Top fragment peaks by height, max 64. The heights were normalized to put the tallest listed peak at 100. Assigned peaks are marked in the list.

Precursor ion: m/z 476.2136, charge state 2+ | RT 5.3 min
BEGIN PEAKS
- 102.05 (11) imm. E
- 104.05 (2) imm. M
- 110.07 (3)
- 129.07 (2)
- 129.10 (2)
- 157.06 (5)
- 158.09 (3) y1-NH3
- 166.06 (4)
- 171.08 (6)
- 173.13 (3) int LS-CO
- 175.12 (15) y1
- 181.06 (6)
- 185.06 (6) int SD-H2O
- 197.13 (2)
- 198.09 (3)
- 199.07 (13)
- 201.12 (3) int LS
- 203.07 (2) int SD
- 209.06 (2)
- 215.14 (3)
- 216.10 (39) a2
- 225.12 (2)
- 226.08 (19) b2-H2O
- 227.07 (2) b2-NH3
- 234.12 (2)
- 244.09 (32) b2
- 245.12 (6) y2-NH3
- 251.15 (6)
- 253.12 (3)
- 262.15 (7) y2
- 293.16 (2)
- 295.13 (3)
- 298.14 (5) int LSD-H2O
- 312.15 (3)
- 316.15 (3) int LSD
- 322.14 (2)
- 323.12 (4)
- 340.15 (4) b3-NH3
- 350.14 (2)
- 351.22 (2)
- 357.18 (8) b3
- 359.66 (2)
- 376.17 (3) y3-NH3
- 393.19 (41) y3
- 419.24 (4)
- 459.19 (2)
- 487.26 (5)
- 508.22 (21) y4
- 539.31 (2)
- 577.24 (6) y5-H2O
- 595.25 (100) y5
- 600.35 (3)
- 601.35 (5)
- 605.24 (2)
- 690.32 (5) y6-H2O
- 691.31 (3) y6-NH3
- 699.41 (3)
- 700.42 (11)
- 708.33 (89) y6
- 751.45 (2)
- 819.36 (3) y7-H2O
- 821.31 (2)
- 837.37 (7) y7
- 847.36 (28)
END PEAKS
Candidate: NELSDMSR [0.99]
Modifications: none
Chemical formula: C36H62N12O16S
Error: -0.1 ppm
Share of listed intensity explained: 74%
Backbone bonds with an ion: 7 of 7

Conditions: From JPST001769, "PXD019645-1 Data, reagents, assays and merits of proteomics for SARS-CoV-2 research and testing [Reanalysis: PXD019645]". The data also served to build spectral libraries for DIA and PRM assays of SARS-CoV-2 proteins. Cell line proteomes, likely fractionated for deep coverage and in part stable isotope labelled; LC-MS/MS on Orbitrap Fusion Lumos; reprocessed with MaxQuant. Digestion protease: trypsin. Acquisition instrument: Orbitrap Fusion Lumos.